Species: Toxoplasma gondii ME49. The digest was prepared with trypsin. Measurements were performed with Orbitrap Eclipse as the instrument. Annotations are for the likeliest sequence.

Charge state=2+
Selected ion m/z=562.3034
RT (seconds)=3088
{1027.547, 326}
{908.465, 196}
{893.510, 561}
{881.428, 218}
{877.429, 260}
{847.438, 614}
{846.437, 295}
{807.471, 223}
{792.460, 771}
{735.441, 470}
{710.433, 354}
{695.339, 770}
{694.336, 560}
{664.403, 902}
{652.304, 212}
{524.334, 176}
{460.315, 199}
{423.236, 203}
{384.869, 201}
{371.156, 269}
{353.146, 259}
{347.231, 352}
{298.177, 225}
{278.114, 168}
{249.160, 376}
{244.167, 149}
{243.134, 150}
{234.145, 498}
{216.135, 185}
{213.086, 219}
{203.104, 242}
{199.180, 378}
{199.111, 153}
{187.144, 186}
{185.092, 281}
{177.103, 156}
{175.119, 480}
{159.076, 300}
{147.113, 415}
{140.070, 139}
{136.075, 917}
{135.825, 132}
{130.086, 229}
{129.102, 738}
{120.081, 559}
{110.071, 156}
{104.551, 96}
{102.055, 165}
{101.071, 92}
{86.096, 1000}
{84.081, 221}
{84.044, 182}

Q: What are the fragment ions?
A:
ion	m/z
imm. L/I	86.10
y(6)+	664.40
y(8)+	792.46
y(1)-H2O+	129.10
y(9)+	893.51
imm. F	120.08
y(2)+	234.15
y(7)+	735.44
y(1)+	147.11
y(3)+	347.23
internal TG	159.08
b(4)-H2O+	371.16
a(2)+	203.10
y(1)-NH3+	130.09
imm. K-NH3	84.08
b(2)-H2O+	213.09
y(4)+	460.32
y(2)-H2O+	216.14
imm. E-H2O	84.04
a(1)+	102.06

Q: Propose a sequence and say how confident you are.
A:
* ETTGAGFILSK	99%

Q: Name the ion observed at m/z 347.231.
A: m/z 347.231 is assigned as y(3)+, that is, the last 3 residues (LSK), charge 1+.

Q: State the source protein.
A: Uncharacterized protein (TGME49_283550, S8F878), residues 3690 to 3700.

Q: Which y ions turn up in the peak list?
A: y1, y2, y3, y4, y6, y7, y8 and y9.